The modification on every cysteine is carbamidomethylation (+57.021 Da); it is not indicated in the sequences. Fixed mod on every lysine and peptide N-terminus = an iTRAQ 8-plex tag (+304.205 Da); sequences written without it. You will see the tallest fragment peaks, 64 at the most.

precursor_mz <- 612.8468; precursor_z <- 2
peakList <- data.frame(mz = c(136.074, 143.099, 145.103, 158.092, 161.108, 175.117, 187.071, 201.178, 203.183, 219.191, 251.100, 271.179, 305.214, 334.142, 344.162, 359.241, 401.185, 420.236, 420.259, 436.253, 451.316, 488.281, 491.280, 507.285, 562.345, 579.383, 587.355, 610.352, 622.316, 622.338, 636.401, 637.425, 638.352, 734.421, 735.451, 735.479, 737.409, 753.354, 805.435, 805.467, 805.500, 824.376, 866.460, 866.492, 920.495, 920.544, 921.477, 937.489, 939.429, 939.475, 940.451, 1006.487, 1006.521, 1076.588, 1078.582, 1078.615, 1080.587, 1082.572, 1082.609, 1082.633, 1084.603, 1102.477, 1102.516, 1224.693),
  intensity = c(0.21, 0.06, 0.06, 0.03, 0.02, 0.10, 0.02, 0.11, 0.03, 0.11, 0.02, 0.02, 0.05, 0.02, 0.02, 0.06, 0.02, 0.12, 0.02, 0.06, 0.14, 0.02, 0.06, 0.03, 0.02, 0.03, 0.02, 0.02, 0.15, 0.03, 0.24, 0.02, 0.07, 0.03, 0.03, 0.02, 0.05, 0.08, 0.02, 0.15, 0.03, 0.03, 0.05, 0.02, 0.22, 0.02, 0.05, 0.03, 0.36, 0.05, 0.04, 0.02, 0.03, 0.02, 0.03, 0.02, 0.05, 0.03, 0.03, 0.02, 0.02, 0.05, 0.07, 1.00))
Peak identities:
1224.693  prec
805.467  y7
420.236  b1
175.117  y1
638.352  b3
359.241  y3
491.280  b2
866.460  b5
305.214  intact tag
737.409  b4
937.489  b6
734.421  y6
158.092  y1-NH3
271.179  y2-NH3
610.352  a3
587.355  y5
488.281  y4
Candidate peptides:
1) DAFVEALR (0.99)
Elemental formula: C48[13C]7H89N14[15N]O16 | Monoisotopic mass: 1223.6817 Da | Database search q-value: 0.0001

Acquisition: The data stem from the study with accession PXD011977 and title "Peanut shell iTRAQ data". organism=Arachis hypogaea. Experimental condition: run type: fraction series; material: shell; extract: high-pH reversed-phase peptide fraction; itraq channels: mixed treatment conditions. Protease used: trypsin. What were the spectra measured on? TripleTOF 5600.